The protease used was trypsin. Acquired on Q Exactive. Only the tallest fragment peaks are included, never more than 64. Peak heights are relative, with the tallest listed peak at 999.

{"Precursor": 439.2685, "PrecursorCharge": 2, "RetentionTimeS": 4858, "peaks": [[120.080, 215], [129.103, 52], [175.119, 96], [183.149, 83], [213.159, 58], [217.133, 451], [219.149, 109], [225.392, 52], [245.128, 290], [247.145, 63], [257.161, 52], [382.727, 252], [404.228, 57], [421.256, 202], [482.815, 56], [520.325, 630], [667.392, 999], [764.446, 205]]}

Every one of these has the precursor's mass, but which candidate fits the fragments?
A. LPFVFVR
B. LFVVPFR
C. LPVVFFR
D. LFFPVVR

LPFVFVR, option A. A count of matched b and y ions gives 6 for A, 3 for B, 4 for C and 3 for D.

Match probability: 0.99
Fragment assignments: 667.392 y5 | 520.325 y4 | 217.133 int(PF-CO) | 245.128 int(PF) | 382.727 y6++ | 120.080 imm F | 764.446 y6 | 421.256 y3 | 219.149 int(FV-CO) | 175.119 y1 | 183.149 a2 | 247.145 int(FV) | 404.228 y3-NH3 | 257.161 y2-NH3